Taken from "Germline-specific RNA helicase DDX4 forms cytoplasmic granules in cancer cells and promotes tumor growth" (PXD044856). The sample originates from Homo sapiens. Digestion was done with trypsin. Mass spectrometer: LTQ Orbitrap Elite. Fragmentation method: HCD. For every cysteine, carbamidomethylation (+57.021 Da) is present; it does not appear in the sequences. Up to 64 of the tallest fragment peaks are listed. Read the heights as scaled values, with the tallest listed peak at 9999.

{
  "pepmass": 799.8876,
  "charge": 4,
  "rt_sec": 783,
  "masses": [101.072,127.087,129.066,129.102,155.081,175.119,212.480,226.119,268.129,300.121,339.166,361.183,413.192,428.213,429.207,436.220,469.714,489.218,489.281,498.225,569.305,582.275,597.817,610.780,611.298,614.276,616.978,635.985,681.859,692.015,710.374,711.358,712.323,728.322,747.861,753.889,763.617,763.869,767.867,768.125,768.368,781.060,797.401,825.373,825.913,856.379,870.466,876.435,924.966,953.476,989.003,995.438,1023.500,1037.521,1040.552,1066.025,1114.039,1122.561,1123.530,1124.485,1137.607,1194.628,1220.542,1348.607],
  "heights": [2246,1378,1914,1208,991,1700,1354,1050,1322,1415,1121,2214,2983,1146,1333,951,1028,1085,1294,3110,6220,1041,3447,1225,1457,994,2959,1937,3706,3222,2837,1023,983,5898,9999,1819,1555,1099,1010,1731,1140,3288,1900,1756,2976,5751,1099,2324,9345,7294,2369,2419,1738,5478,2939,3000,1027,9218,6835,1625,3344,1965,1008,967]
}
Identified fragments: 175.119 -> y1, 361.183 -> y3, 489.281 -> y4, 1040.552 -> y10, 1137.607 -> y11, 569.305 -> y11²⁺, 1194.628 -> y12, 597.817 -> y12²⁺, 681.859 -> y14²⁺, 710.374 -> y15²⁺, 753.889 -> y16²⁺, 1037.521 -> y23²⁺, 692.015 -> y23³⁺, 1066.025 -> y24²⁺, 1122.561 -> y25²⁺, 781.060 -> y26³⁺, 1023.500 -> y34³⁺, 129.066 -> b2, 856.379 -> b10, 1114.039 -> y25-NH3²⁺, 101.072 -> a2, 127.087 -> internal GP-CO, 155.081 -> internal GP, 226.119 -> internal PQ, 268.129 -> internal GPP[Oxidation], 300.121 -> internal P[Oxidation]GE, 339.166 -> internal AGPP[Oxidation], 428.213 -> internal P[Oxidation]GEK, 436.220 -> internal PAGPP[Oxidation], 614.276 -> internal P[Oxidation]GEKGE
Proposed peptide: GAP[Oxidation]GEKGEGGPP[Oxidation]GVAGP[Oxidation]P[Oxidation]GGSGPAGPP[Oxidation]GPQGVKGER 25%
Measured neutral mass: 3195.521 Da